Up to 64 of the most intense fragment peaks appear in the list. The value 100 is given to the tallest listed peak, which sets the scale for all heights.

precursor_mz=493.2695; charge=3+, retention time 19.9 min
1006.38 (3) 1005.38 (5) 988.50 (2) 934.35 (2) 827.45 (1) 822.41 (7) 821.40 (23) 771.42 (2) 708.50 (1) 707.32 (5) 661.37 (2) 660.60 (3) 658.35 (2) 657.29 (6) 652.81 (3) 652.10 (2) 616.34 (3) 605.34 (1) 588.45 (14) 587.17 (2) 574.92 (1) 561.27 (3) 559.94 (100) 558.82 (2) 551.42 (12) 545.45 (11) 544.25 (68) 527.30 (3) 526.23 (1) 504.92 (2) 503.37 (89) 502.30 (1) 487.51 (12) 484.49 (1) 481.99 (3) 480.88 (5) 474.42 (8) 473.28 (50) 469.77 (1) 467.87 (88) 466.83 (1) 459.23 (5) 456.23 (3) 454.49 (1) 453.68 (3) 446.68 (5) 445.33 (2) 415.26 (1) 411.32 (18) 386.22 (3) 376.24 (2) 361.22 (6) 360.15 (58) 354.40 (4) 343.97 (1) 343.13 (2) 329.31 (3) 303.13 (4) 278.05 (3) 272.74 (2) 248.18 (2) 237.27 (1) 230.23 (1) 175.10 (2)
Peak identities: 175.10 (y1+); 386.22 (b1+); 411.32 (y7++); 445.33 (a2+); 456.23 (b2-NH3+); 459.23 (b6++); 473.28 (b2+); 474.42 (b2+ isotope); 487.51 (prec-H2O+++); 503.37 (y9++); 561.27 (y5+); 657.29 (b4+); 821.40 (y7+); 822.41 (y7+ isotope); 1005.38 (y9+); 1006.38 (y9+ isotope)
Possible peptides:
- [+229.1629]-RSSPYPTDVAR: very likely
Modified residues: a TMT 6/10/11-plex tag on the N-terminus
Theoretical neutral mass: 1476.7888 Da
Error: -1.4 ppm
Intensity explained: 35%

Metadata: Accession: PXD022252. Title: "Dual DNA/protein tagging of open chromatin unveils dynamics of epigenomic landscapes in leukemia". The sample under study is from Homo sapiens. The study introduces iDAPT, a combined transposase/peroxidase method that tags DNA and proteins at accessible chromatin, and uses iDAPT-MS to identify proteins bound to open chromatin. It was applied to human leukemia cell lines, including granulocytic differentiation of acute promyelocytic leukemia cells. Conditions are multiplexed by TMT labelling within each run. Conditions of this sample: material: nuclear lysate; extract: streptavidin enrichment of biotin-tagged chromatin proteins. Digestion was done with trypsin. Recorded with CID fragmentation (instrument: LTQ Orbitrap). Fragments were measured at unit resolution, so match them within 0.5 m/z.